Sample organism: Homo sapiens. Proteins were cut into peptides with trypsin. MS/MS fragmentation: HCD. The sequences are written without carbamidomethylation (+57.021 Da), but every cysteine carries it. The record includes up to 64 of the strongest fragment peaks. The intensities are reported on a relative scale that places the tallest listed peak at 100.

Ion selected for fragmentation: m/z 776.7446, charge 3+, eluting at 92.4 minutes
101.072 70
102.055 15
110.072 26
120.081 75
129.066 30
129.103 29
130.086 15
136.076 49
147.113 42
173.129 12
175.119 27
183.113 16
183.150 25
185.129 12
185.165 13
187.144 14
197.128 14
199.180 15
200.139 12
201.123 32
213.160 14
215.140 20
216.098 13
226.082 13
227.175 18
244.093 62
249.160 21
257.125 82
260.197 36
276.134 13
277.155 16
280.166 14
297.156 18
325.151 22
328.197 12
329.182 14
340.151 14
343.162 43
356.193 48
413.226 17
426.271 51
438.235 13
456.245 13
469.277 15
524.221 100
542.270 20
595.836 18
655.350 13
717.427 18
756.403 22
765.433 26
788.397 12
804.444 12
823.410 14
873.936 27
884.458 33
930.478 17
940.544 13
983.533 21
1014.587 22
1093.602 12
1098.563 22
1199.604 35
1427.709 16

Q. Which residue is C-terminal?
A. Residue: arginine (R).

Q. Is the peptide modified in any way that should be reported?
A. No, nothing to report.

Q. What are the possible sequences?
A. GAQVIITAFDLTDVQTLEHTR
Est. probability: 99%
Lower-ranked matches: none close

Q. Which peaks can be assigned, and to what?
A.
mz,ion
175.12,y1
413.23,y3
542.27,y4
655.35,y5
756.40,y6
884.46,y7
983.53,y8
1098.56,y9
1199.60,y10
1427.71,y12
823.41,y14 2+
873.94,y15 2+
930.48,y16 2+
129.07,b2
257.13,b3
356.19,b4
469.28,b5
101.07,a2
328.20,a4
329.18,int VQT
343.16,int DVQ
102.06,Imm-E
110.07,Imm-H
120.08,Imm-F

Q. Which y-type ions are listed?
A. y1, y3, y4, y5, y6, y7, y8, y9, y10, y12, y14, y15 and y16.